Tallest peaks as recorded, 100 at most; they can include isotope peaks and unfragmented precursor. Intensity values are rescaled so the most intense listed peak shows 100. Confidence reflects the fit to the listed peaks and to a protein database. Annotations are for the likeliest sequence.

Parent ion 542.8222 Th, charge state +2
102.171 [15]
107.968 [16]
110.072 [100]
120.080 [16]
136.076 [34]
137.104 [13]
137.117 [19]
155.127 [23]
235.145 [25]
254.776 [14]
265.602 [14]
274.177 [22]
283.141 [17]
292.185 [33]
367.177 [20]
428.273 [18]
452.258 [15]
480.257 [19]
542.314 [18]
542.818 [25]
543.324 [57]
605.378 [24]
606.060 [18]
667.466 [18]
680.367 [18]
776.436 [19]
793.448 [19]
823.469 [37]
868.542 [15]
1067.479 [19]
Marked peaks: 155.13 -> y(1) +K[Label:13C(6)15N(2)]; 292.19 -> y(2) +H; 605.38 -> y(5) +LSI; 428.27 -> y(7)²⁺ +HL; 367.18 -> b(4); 480.26 -> b(5) +L; 680.37 -> b(7) +LS; 793.45 -> b(8) +I; 137.12 -> y(1)-H2O; 274.18 -> y(2)-H2O; 452.26 -> a(5); 542.82 -> parent²⁺; 110.07 -> immonium H
Sequence: AASHLLSIHK[Label:13C(6)15N(2)] [almost certain, 99%]
Theoretical neutral mass: 1083.6280 Da
Share of listed intensity explained: 49%
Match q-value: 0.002
Organism: Homo sapiens

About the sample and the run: Organism: Homo sapiens. Quantitative proteomic characterization of stomach (gastric) cancer cell lines using a SILAC-labelled reference proteome as an internal standard. Several gastric cancer cell lines (SNU-1, SNU-5, SNU-16, MKN-45, MKN-74) were analysed with replicates and peptide fractionation. The sample: strain: SNU-1; material: cells; health: stomach cancer; fraction: fraction 7. The enzyme used for digestion was trypsin. The peptide ions were fragmented by HCD; the mass spectrometer was Q Exactive.